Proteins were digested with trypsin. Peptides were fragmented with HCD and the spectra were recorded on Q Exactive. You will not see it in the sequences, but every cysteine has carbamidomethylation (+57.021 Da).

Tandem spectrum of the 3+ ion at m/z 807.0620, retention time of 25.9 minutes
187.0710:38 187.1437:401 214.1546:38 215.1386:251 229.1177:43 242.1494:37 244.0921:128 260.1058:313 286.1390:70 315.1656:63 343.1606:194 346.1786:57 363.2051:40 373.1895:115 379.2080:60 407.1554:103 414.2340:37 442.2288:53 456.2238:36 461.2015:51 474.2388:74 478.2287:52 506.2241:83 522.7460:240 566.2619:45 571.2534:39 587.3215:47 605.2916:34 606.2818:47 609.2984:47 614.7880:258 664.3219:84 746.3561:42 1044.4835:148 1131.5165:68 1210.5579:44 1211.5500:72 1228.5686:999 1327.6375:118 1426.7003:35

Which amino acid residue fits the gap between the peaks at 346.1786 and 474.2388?
With a residue mass of 128.0586, glutamine (Q) matches the gap of 128.0602.

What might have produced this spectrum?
{"TIMQLYGGEVVPSPSNHTEFGR": 0.99}

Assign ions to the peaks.
1228.5686: y11, 187.1437: a2, 260.1058: internal-MQ, 614.7880: y11++, 215.1386: b2, 522.7460: y9++, 343.1606: internal-GGEV, 1044.4835: y9, 244.0921: internal-GGE, 1327.6375: y12, 373.1895: internal-IMQ, 407.1554: internal-YGGE, 664.3219: y12++, 474.2388: b4, 1211.5500: y11-NH3, 286.1390: internal-GEV, 1131.5165: y10, 379.2080: y3, 346.1786: b3, 587.3215: b5, 609.2984: y5, 566.2619: y10++, 1210.5579: y11-H2O, 229.1177: internal-EV, 746.3561: y6, 214.1546: internal-QL-CO, 187.0710: internal-GE, 242.1494: internal-QL, 456.2238: b4-H2O, 1426.7003: y13

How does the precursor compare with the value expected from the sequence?
Theoretical m/z = 807.0619, thus error = +0.2 ppm.

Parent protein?
Tryptophan synthase beta chain 2 (trpB2, O27520, Methanothermobacter thermautotrophicus), residues 170 to 191.